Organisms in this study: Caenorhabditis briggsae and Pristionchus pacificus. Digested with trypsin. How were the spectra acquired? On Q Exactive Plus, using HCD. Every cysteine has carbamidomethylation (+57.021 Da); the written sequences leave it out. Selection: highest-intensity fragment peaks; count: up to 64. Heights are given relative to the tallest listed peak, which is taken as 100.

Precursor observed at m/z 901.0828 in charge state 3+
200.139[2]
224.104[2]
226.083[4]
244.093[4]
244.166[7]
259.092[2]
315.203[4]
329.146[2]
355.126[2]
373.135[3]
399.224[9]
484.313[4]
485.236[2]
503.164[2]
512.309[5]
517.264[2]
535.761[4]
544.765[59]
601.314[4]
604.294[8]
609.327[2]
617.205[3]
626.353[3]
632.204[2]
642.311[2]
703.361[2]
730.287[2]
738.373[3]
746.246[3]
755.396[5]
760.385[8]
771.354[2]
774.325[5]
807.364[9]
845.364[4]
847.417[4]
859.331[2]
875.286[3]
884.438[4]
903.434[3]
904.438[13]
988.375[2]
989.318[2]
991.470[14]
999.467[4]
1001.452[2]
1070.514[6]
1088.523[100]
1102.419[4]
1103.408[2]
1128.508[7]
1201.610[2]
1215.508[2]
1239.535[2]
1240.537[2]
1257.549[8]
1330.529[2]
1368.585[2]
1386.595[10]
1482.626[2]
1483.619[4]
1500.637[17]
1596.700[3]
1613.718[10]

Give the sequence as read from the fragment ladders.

The precursor ion (m/z 901.0828, charge 3+) has a neutral mass of 2700.227 Da.

The y series is read from the C-terminus and starts from water plus a proton (19.018):
y2 244.166: +225.148 = a gap that could be K + P
y3 315.203: +71.037 = A
y5 517.264: +202.061 = a gap that could be A + M, or D + S
y6 604.294: +87.030 = S
y7 703.361: +99.067 = V
y8 760.385: +57.024 = G
y9 847.417: +87.032 = S
y10 904.438: +57.021 = G
y11 991.470: +87.032 = S
y12 1088.523: +97.053 = P
y13 1201.610: +113.087 = L/I
The whole peptide (MH+) lies 1499.62 above the last y ion, matching an unassigned stretch

The b ladder begins at 1.007 (a proton) and is read from the N-terminus:
b 399.224: +398.217 = an unassigned stretch
b 512.309: +113.085 = L/I
b 626.353: +114.044 = N
b 755.396: +129.043 = E
b 884.438: +129.042 = E
b 999.467: +115.029 = D
b 1128.508: +129.041 = E
b 1257.549: +129.041 = E
b 1386.595: +129.046 = E
b 1500.637: +114.042 = N
b 1613.718: +113.081 = L/I

These singly charged ions give only part of the sequence: [398.217 Da]LNEEDEEENLPSGSGVS[202.061 Da]A[225.148 Da]. Read L as L or I.

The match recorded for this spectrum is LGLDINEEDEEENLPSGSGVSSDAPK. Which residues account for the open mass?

398.217 Da is LGLD, whose residues add up to 398.217.
202.061 Da is SD, whose residues add up to 202.059.
225.148 Da is PK, whose residues add up to 225.148.
Its calculated mass is 2700.225 Da, and the precursor gives 2700.227.

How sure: 0.99
Annotated peaks: internal NE-H2O (226.083), internal NE (244.093), y2 (244.166), internal EE (259.092), y3 (315.203), internal PSGS (329.146), internal NEE-H2O (355.126), internal NEE (373.135), b4 (399.224), a5 (484.313), internal PSGSGV (485.236), internal EEDE (503.164), b5 (512.309), y5 (517.264), y12-H2O 2+ (535.761), y12 2+ (544.765), y13 2+ (601.314), y6 (604.294), b6-NH3 (609.327), b6 (626.353), y7 (703.361), b7-NH3 (738.373), b7 (755.396), y8 (760.385), y9 (847.417), b8 (884.438), y10 (904.438), y11 (991.470), b9 (999.467), y12-H2O (1070.514), y12 (1088.523), b10 (1128.508), y13 (1201.610), b11-H2O (1239.535), b11-H2O iso1 (1240.537), b11 (1257.549), b12-H2O (1368.585), b12 (1386.595), b13-H2O (1482.626), b13-NH3 (1483.619), b13 (1500.637), b14-NH3 (1596.700), b14 (1613.718)